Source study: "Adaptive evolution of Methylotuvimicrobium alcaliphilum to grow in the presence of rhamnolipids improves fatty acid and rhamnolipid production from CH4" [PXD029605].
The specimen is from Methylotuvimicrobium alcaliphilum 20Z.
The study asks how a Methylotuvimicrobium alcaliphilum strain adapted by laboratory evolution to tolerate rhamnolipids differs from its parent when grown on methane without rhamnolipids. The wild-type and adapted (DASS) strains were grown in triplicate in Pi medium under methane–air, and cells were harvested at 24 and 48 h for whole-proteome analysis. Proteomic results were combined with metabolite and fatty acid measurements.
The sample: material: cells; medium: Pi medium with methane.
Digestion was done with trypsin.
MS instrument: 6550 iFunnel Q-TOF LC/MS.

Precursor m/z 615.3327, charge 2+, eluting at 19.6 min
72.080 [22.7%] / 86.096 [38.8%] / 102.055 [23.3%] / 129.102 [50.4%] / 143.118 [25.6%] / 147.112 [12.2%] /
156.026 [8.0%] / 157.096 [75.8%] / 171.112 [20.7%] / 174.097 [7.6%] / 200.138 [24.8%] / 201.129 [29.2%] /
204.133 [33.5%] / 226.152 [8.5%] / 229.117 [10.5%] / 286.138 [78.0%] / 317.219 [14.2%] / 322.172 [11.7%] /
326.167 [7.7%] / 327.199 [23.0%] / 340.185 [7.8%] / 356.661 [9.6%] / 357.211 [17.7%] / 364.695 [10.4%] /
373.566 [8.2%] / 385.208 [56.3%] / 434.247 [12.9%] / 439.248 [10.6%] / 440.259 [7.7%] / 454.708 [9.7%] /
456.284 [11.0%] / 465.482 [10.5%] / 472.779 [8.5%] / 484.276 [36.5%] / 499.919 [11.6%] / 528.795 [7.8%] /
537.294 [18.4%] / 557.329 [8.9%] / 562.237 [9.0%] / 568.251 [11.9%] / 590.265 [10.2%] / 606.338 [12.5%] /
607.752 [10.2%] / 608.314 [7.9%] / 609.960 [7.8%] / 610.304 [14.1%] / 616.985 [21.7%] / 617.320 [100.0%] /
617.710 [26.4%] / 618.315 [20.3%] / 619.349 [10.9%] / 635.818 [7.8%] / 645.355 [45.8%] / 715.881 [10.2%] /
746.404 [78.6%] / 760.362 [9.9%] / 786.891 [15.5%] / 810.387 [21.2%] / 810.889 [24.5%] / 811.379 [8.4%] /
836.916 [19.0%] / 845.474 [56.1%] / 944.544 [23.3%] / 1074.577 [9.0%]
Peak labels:
746.40 y8+
286.14 b3+
157.10 b2+
385.21 b4+
845.47 y9+
129.10 a2+
645.36 y7+
86.10 imm L/I
484.28 b5+
204.13 y2+
143.12 LG-CO internal
102.06 imm E
944.54 y10+
72.08 imm V
171.11 LG internal
537.29 y11++
357.21 a4+
317.22 y3+
606.34 precursor-H2O++
147.11 y1+
456.28 y5-NH3+
229.12 VE internal
364.70 y8-H2O++
472.78 y10++
Ranking:
  GVEVVTN(deam)GGVLGK (confidence 0.85)
  anything else (confidence 0.15)
Mods: deamidation on N7
Theoretical neutral mass: 1228.6663 Da
Error: -12.6 ppm
Explained intensity: 56%
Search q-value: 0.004
Taxon: Methylotuvimicrobium alcaliphilum
Order not fixed by the main ion series: G1-V2, N7-V10